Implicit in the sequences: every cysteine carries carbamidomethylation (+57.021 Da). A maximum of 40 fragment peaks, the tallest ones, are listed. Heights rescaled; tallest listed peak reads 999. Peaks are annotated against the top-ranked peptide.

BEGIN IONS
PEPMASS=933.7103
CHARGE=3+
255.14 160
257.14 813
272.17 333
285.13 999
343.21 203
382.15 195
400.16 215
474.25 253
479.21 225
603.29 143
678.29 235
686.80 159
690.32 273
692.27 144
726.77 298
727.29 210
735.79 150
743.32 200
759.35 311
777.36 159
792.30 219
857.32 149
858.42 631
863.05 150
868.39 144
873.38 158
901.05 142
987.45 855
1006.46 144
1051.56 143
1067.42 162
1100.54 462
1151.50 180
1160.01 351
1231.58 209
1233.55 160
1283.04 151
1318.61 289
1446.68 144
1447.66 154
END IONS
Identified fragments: {"272.17": "y2 +PR", "343.21": "y3 +A", "474.25": "y4 +M", "603.29": "y5 +E", "690.32": "y6 +S", "857.32": "y7 +S[+79.9663]", "285.13": "b2 +HF", "400.16": "b3 +D", "692.27": "b13++", "735.79": "b14++ +S", "255.14": "y2-NH3", "759.35": "y7-H3PO4", "858.42": "y8-H3PO4", "987.45": "y9-H3PO4", "1067.42": "y9-H2O", "1100.54": "y10-H3PO4", "1231.58": "y11-H3PO4", "1318.61": "y12-H3PO4", "1446.68": "y14-H3PO4", "1151.50": "y22-H3PO4++", "382.15": "b3-H2O", "479.21": "b9-H3PO4++", "686.80": "b14-H3PO4++", "726.77": "b14-H2O++", "792.30": "b15-H2O++", "873.38": "b17-H3PO4++", "257.14": "a2", "901.05": "precursor-H3PO4+++", "727.29": "b14-H2O++ 13C", "1447.66": "y14-H3PO4 13C"}
Candidate peptides: {"HFDSTGRSS[+79.9663]AEGASMIEVS[+79.9663]SEMAPR": 0.30, "HFDS[+79.9663]TGRSSAEGASMIEVS[+79.9663]SEMAPR": 0.25, "HFDSTGRS[+79.9663]SAEGASMIEVS[+79.9663]SEMAPR": 0.25, "HFDST[+79.9663]GRSSAEGASMIEVS[+79.9663]SEMAPR": 0.10}
The fragments leave the site open.

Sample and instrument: The sample material stems from Xenopus tropicalis. The sample: material: whole embryo lysate, soluble fraction; genotype: mink1 crispant; treatment: Cas9 with mink1 sgRNA injection; time: stage 11.5. Measured on LTQ Orbitrap Elite.